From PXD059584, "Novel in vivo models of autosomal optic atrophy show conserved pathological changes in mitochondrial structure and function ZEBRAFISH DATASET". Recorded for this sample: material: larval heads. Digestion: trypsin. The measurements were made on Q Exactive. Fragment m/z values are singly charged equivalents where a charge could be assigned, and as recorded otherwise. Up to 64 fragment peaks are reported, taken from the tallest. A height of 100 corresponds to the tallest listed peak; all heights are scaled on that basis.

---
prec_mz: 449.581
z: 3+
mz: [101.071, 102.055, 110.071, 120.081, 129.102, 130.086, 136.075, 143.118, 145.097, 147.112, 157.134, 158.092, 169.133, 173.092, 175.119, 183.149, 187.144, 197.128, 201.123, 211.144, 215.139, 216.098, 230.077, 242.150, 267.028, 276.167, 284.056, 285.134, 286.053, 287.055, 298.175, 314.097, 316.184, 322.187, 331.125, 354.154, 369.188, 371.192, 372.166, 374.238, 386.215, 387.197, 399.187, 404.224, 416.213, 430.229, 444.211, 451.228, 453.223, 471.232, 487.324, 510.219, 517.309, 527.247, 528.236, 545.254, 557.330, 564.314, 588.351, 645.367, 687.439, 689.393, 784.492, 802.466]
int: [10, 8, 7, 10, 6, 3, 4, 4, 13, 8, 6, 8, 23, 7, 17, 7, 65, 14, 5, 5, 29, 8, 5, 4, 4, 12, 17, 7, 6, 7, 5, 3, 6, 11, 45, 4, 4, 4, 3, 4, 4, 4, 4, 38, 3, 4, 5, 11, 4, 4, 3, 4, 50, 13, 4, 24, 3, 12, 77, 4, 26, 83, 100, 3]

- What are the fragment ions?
  y1 +R at 175.12, y2 +T at 276.17, y3 +Q at 404.22, y4 +L at 517.31, y5 +A at 588.35, y6 +T at 689.39, b2 +TL at 215.14, b3 +T at 316.18, b4 +N at 430.23, b5 +D at 545.25, y1-NH3 at 158.09, y3-H2O at 386.22, y3-NH3 at 387.20, b2-H2O at 197.13, b3-H2O at 298.18, b5-H2O at 527.25, a2 at 187.14, int TA-CO at 145.10, int TA at 173.09, int TN at 216.10, int ND at 230.08, int LQ at 242.15, int TND at 331.13, int LTND at 444.21, Imm-Q at 101.07

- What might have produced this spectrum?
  {"TLTNDITALQTR": "secure, 99%"}

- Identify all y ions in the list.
  y1, y2, y3, y4, y5 and y6.

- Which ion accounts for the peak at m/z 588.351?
  The peak at m/z 588.351 is assigned to y5, which represents the last 5 residues (ALQTR), charge 1+.

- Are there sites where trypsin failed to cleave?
  It has none.